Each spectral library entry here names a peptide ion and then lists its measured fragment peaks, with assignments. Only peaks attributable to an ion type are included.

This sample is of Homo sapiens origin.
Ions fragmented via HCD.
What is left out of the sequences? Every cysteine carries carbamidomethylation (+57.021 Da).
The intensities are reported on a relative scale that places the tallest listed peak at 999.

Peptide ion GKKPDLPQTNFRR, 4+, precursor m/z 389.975
(175.121, 103) [y1]; (186.125, 65) [b2]; (213.089, 60) [internal-PD]; (226.121, 66) [internal-PQ]; (263.655, 86) [b5++]; (306.838, 222) [y7+++]; (320.198, 33) [b6++]; (326.173, 35) [internal-PDL]; (341.185, 37) [internal-KPD]; (347.197, 86) [y5++]
(402.220, 35) [y6-H2O++]; (402.713, 91) [y6-NH3++]; (411.226, 226) [y6++]; (451.238, 96) [y7-NH3++]; (454.269, 42) [internal-KPDL]; (459.753, 999) [y7++]; (508.294, 50) [b5-H2O]; (516.296, 107) [y8++]; (526.303, 106) [b5]; (573.811, 29) [y9++]
(622.334, 50) [y10++]; (639.391, 34) [b6]; (676.359, 59) [y5-NH3]; (744.386, 37) [internal-PQTNFR]; (804.417, 32) [y6-NH3]
Estimated probability: 99%

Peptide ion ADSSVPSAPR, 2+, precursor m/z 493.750
(159.076, 26) [a2]; (175.119, 19) [y1]; (187.071, 80) [b2]; (255.145, 27) [y2-NH3]; (256.092, 15) [b3-H2O]; (256.129, 52) [internal-PSA]; (264.150, 70) [y5++]; (272.171, 22) [y2]; (274.102, 32) [b3]; (343.124, 96) [b4-H2O]
(361.134, 18) [b4]; (430.241, 27) [y4]; (432.208, 24) [a5]; (442.192, 55) [b5-H2O]; (460.205, 15) [b5]; (509.281, 20) [y5-H2O]; (510.267, 19) [y5-NH3]; (527.293, 999) [y5]; (626.361, 60) [y6]; (713.394, 55) [y7]
(800.423, 86) [y8]
Estimated probability: 99%